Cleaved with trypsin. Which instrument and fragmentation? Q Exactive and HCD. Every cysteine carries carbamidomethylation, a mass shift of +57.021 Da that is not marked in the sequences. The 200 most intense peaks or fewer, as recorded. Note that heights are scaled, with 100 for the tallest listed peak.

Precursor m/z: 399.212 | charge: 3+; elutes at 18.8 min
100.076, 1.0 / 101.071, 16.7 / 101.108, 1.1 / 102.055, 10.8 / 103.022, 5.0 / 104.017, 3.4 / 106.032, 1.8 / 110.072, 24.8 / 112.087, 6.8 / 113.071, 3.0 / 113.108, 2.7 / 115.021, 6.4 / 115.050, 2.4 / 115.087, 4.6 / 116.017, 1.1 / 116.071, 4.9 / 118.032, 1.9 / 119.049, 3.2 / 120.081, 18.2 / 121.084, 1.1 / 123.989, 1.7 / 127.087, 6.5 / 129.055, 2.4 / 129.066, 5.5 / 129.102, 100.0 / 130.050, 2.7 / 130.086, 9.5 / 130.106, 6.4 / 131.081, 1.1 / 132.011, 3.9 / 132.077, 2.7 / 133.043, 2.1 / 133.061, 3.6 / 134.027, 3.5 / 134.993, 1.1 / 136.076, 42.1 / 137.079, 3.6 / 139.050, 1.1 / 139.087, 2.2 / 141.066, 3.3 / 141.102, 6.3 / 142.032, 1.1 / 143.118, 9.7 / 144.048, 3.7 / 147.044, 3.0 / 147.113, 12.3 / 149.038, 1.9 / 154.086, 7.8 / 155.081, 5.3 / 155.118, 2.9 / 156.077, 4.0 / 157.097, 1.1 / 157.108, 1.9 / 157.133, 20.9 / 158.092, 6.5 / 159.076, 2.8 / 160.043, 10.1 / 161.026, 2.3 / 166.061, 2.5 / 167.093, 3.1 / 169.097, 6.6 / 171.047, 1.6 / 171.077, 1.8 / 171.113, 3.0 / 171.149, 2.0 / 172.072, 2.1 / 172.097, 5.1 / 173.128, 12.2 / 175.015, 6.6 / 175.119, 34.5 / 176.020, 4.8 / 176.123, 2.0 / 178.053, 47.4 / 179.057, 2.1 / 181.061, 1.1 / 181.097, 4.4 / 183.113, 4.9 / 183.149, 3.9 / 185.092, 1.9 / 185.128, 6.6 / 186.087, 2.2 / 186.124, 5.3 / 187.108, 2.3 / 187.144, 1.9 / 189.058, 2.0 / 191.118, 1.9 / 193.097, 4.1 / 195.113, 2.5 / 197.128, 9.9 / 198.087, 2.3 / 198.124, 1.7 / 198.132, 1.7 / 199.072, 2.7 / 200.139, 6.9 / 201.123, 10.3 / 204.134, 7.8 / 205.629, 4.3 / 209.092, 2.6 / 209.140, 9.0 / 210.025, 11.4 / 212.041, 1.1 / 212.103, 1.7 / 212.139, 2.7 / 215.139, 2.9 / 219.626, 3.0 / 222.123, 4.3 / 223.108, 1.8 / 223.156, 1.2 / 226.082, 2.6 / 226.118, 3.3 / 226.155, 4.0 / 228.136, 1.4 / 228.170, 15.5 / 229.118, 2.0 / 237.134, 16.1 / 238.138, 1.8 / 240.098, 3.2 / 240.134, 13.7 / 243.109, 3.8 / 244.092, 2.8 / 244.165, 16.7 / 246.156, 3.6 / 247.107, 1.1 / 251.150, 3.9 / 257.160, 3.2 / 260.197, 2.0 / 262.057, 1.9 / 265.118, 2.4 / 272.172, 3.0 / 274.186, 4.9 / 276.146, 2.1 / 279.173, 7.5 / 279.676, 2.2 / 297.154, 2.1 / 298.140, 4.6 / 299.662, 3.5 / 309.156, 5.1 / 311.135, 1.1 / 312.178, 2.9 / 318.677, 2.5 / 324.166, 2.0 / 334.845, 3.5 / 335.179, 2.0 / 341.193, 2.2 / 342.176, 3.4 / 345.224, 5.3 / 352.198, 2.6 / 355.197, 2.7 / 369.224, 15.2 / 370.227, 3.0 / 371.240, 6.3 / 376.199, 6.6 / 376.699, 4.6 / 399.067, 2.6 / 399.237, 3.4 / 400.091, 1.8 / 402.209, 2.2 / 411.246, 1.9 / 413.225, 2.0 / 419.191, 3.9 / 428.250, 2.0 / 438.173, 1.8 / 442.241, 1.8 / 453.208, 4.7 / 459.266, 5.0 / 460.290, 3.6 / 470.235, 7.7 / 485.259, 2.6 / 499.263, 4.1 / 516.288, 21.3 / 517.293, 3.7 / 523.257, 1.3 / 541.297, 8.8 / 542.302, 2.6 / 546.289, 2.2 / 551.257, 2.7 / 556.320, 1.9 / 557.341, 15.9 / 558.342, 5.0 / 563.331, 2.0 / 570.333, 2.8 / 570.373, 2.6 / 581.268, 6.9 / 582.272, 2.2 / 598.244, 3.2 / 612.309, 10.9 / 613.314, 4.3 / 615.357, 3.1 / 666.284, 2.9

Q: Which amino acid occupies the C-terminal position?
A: The residue is arginine (R).

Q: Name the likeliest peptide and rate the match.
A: HVSEQVGNAVR, confident

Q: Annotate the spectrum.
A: [(175.119, "y(1)"), (110.072, "immonium H"), (516.288, "y(5)"), (101.071, "immonium Q"), (237.134, "b(2)"), (102.055, "immonium E"), (209.140, "a(2)"), (581.268, "b(5)"), (112.087, "immonium R-NH3"), (158.092, "y(1)-NH3"), (345.224, "y(3)"), (459.266, "y(4)"), (274.186, "y(2)"), (453.208, "b(4)"), (499.263, "y(5)-NH3"), (517.293, "y(5) 13C"), (257.160, "y(2)-NH3"), (615.357, "y(6)"), (582.272, "b(5) 13C"), (176.123, "y(1) 13C"), (324.166, "b(3)"), (157.108, "y(1)-H2O"), (442.241, "y(4)-NH3"), (238.138, "b(2) 13C")]

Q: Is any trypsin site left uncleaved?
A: There are none.

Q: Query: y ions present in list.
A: y1, y2, y3, y4, y5 and y6.

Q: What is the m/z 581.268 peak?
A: m/z 581.268: b(5), the first 5 residues (HVSEQ), charge 1+.

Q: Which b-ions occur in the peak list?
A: b2, b3, b4 and b5.